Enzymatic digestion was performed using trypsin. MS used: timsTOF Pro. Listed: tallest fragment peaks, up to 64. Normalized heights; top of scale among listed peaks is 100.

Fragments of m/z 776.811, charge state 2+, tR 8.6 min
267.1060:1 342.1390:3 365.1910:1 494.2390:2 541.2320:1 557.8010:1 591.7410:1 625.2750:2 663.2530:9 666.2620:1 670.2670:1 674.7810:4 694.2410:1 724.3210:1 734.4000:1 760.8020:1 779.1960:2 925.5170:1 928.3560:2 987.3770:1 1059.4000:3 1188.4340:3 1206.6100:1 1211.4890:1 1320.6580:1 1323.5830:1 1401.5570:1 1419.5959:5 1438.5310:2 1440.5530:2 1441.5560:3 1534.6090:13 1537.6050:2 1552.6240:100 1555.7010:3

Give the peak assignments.
342.1390 y3 +HAD
541.2320 y5 +AQ
670.2670 y6 +E
928.3560 y8 +EE
1059.4000 y9 +M
1188.4340 y10 +E
663.2530 y11^2 +H
365.1910 b3 +INH
494.2390 b4 +E
625.2750 b5 +M
1211.4890 b10
674.7810 b11^2 +H
1419.5959 b12 +A
666.2620 b11-17^2
1401.5570 b12-18
1552.6240 p

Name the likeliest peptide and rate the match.
INHEMEEEAQHAD - 99%

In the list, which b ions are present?
b3, b4, b5, b10, b11 and b12.

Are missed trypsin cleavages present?
Zero missed sites.

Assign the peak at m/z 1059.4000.
The signal at m/z 1059.4000 is annotated y9: the last 9 residues (MEEEAQHAD), charge 1+.